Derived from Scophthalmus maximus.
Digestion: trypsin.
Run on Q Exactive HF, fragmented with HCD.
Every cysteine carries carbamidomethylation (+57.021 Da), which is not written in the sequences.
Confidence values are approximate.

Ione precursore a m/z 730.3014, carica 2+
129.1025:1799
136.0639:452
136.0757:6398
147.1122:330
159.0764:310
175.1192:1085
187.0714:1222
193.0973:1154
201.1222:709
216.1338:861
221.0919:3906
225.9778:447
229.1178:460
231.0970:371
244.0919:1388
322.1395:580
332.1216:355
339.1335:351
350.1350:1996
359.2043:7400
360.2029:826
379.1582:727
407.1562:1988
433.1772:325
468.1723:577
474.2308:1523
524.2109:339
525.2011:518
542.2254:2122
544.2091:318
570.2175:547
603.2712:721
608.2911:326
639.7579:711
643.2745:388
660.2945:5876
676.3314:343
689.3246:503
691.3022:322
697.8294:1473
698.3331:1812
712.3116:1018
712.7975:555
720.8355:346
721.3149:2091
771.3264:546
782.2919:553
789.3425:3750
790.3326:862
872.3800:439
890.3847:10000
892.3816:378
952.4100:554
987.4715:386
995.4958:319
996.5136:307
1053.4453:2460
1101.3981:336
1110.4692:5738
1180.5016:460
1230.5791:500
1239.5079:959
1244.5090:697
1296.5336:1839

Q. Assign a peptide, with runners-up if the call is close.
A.
  YGEGYTEGEDPSR | high, 99%

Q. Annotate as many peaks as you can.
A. 175.1192: y1, 359.2043: y3, 474.2308: y4, 603.2712: y5, 660.2945: y6, 789.3425: y7, 890.3847: y8, 1053.4453: y9, 1110.4692: y10, 1239.5079: y11, 1296.5336: y12, 221.0919: b2, 350.1350: b3, 407.1562: b4, 570.2175: b5, 1101.3981: b10, 643.2745: y6-NH3, 771.3264: y7-H2O, 872.3800: y8-H2O, 639.7579: y12-H2O^2, 332.1216: b3-H2O, 782.2919: b7-H2O, 193.0973: a2, 322.1395: a3, 379.1582: a4, 542.2254: a5, 159.0764: internal GE-CO, 187.0714: internal GE, 231.0970: internal TE, 244.0919: internal GEG, 136.0757: immonium Y

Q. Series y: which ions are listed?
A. y1, y3, y4, y5, y6, y7, y8, y9, y10, y11 and y12.

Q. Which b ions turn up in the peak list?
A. b2, b3, b4, b5 and b10.

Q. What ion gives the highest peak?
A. The signal at m/z 890.3847 corresponds to y8, namely the last 8 residues (TEGEDPSR), charge 1+.